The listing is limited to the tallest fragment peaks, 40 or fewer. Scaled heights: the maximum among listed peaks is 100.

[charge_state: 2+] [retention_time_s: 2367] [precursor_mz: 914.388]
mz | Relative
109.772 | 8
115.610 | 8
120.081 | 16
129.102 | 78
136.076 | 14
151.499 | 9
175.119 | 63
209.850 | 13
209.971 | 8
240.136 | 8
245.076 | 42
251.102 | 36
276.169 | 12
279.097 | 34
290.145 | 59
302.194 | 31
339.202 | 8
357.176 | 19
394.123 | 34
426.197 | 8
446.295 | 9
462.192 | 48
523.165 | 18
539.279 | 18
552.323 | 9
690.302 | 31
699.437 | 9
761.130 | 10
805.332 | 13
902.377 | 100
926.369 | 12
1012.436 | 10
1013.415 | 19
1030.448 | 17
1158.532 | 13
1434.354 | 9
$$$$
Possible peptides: {"DYDEFKQPDIDGDDR": 0.99}
Modified residues: none
Molecular formula: C77H110N20O32
Monoisotopic mass: 1826.7595 Da
Cleavages seen: 11 of 14
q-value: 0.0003
Protein: EF-hand domain-containing protein (PHATRDRAFT_49120, B7G9J8)
Identified fragments: immonium F (120.081) | immonium Y (136.076) | y1 (175.119) | internal DE (245.076) | a2 (251.102) | internal FK (276.169) | b2 (279.097) | y2 (290.145) | b3 (394.123) | y4 (462.192) | b4 (523.165) | y6 (690.302) | y7 (805.332) | y8 (902.377) | y9-H2O (1012.436) | y9-NH3 (1013.415) | y9 (1030.448) | y10 (1158.532)

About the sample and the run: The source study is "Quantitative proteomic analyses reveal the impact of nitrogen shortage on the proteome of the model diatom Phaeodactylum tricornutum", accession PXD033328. Species: Phaeodactylum tricornutum. Sample conditions: strain: Pt1 CCMP2561; material: cells; time: 7 days. Proteolytic enzyme: trypsin. Acquisition: HCD on Q Exactive HF.